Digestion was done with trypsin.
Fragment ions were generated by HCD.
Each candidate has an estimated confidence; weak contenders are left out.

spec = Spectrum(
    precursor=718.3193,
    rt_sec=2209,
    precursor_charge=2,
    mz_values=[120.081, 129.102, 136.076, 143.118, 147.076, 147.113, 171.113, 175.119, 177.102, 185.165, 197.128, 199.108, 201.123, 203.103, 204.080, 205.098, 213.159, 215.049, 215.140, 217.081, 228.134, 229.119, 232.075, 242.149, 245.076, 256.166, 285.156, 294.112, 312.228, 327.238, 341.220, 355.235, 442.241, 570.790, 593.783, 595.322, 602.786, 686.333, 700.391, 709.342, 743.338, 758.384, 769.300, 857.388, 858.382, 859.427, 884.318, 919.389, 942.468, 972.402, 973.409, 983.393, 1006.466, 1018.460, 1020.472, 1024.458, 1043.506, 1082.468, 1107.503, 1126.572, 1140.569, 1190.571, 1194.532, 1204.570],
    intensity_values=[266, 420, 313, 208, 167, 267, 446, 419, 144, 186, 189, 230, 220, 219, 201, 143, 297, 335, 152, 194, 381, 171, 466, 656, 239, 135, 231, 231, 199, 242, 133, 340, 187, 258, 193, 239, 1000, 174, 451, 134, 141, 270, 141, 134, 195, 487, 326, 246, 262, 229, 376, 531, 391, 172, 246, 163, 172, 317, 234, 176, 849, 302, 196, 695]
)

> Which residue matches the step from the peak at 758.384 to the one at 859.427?
A gap of 101.043 fits threonine (T), residue mass 101.048.

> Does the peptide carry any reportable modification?
Yes. Modification(s): carbamidomethylation on C2 and oxidation on M5.

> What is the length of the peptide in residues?
The peptide is 12 residues long.

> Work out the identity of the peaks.
* 602.786 = y10++
* 1140.569 = y10-CH4SO
* 1204.570 = y10
* 859.427 = y7
* 232.075 = b2
* 175.119 = y1
* 1006.466 = y8
* 136.076 = Y immonium
* 758.384 = y6
* 942.468 = y8-CH4SO
* 570.790 = y10-CH4SO++
* 595.322 = y5
* 204.080 = a2
* 593.783 = y10-H2O++

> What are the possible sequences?
1. AC(cam)PTM(ox)TYSVYAR, 99%
Probable co-eluting peptide: VAALVVDNGSGM(ox)C(cam)K, 2+, precursor 718.85. Ions: y1 147.113, b2 171.113, b3 242.149, b4 355.235, y7 769.300, y8 884.318, y9 983.393, y10 1082.468